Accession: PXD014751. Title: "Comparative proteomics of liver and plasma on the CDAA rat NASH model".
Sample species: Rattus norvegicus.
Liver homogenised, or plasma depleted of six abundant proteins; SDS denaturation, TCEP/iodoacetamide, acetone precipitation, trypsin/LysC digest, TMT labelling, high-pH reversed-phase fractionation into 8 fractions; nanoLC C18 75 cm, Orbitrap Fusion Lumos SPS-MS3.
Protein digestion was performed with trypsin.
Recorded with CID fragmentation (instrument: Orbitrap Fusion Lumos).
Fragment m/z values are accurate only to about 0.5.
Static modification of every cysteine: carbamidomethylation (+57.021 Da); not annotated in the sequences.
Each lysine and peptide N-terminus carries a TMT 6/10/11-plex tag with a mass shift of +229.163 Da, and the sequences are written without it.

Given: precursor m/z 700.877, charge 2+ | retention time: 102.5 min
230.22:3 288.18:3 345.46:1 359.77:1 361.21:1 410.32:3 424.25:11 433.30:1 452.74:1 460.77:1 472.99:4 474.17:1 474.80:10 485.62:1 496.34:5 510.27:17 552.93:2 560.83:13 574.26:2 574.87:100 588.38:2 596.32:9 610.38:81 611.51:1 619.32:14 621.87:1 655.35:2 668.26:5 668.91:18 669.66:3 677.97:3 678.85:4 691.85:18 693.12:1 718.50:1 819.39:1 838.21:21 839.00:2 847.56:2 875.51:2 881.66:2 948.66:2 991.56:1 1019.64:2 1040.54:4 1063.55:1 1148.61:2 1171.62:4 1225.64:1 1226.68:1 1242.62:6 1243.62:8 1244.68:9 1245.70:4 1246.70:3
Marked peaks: 474.80 = b4++, 510.27 = b5++, 574.87 = b6++, 610.38 = b7++, 691.85 = precursor-H2O++, 1019.64 = b5+, 1040.54 = y7+, 1148.61 = b6+
Top hit: MKETAEAY
How sure: almost certain, 99%
Modified residues: only the fixed ones; Formula: C56[13C]8H103N11[15N]2O19S; Calculated mass: 1399.7423 Da; Matched intensity: 55%; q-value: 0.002; From protein: Endoplasmic reticulum chaperone BiP (Hspa5, P06761); Position in protein: 153-160; Species: Rattus norvegicus; Termini: one end was not made by the enzyme